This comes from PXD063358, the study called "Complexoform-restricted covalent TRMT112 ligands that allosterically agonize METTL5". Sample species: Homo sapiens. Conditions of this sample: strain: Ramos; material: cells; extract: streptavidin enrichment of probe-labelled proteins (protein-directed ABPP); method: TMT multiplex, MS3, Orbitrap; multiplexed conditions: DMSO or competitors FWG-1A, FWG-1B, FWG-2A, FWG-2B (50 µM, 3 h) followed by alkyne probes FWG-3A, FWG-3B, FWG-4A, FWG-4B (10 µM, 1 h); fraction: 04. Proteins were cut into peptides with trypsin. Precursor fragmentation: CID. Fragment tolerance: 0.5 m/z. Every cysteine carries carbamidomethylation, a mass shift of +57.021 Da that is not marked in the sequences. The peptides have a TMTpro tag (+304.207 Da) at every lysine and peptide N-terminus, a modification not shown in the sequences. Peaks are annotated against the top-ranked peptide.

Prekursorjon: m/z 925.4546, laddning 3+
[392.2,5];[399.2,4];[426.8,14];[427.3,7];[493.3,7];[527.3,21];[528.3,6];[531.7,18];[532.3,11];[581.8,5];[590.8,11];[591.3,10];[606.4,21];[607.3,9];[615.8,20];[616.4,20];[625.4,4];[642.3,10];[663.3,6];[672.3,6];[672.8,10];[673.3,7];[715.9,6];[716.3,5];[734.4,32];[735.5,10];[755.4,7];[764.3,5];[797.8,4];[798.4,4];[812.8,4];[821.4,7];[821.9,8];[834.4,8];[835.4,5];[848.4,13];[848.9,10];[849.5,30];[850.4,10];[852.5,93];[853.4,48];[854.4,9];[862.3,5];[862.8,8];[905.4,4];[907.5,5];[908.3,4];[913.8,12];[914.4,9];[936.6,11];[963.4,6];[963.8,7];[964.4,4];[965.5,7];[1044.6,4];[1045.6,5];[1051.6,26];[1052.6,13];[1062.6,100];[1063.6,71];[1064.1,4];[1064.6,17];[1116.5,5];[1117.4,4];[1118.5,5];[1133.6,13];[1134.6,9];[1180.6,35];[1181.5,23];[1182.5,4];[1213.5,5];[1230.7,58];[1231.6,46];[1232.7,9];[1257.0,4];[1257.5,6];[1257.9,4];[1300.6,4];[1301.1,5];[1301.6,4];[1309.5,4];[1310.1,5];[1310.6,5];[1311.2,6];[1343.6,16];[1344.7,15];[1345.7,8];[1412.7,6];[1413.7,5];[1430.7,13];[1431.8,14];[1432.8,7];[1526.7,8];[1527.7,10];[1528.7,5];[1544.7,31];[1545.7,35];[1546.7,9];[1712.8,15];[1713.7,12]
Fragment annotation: 1062.6 -> y9 | 852.5 -> y7 | 1063.6 -> y9 iso1 | 1230.7 -> y11 | 853.4 -> y7 iso1 | 1231.6 -> y11 iso1 | 1545.7 -> b11 iso1 | 1180.6 -> b8 | 734.4 -> b4 | 1544.7 -> b11 | 849.5 -> b5 | 1051.6 -> b7 | 1181.5 -> b8 iso1 | 606.4 -> b3 | 527.3 -> y4 | 615.8 -> y11^2+ | 531.7 -> y9^2+ | 1343.6 -> b9 | 1712.8 -> b13 | 1431.8 -> y13 | 426.8 -> y7^2+ | 1133.6 -> y10 | 1430.7 -> b10 | 1052.6 -> b7 iso1 | 1713.7 -> b13 iso1 | 590.8 -> b8^2+ | 936.6 -> b6 | 850.4 -> b5 iso1 | 642.3 -> y5 | 735.5 -> b4 iso1 | 1527.7 -> b11-NH3 | 672.8 -> y12^2+ | 607.3 -> b3 iso1 | 1134.6 -> y10 iso1 | 862.8 -> y15^2+ | 1526.7 -> b11-H2O | 834.4 -> y7-H2O | 1432.8 -> y13 iso1 | 755.4 -> y6 | 965.5 -> y8 | 493.3 -> b2 | 1412.7 -> b10-H2O | 528.3 -> y4 iso1 | 963.4 -> y17^2+ | 1528.7 -> b11-NH3 iso1 | 1045.6 -> y9-NH3 | 392.2 -> b1 | 399.2 -> y3 | 1300.6 -> b21^2+ | 797.8 -> y14^2+ | 1044.6 -> y9-H2O | 905.4 -> b14^2+
Peptide candidates:
- STLQDSDEYSNPAPLPLDQHSR | 99%
Elemental formula: C112[13C]7H185N31[15N]2O43
Matched intensity: 75%
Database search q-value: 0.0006
Residues the ladder does not order: H20-S21